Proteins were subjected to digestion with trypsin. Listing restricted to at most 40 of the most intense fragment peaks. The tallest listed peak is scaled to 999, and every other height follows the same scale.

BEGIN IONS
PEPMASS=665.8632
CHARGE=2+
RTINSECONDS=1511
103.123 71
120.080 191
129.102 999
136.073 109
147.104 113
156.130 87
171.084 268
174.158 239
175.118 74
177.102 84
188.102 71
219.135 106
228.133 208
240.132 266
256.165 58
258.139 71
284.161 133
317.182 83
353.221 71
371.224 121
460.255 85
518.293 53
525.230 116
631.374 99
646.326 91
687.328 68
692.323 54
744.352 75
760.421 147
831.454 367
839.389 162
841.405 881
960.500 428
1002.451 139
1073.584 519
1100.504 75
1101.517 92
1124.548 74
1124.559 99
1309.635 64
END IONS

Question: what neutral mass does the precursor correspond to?
1329.712 Da. Working: subtract the proton mass 1.00728 from the m/z, then multiply by 2.

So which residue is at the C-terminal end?
Residue: arginine (R).

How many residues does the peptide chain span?
A total of 11 residues.

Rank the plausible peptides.
EKLEAELETIR, probability 99%

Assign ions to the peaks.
[(175.118, "y1"), (518.293, "y4"), (631.374, "y5"), (760.421, "y6"), (831.454, "y7"), (960.500, "y8"), (1073.584, "y9"), (371.224, "b3"), (240.132, "b2-18"), (353.221, "b3-18")]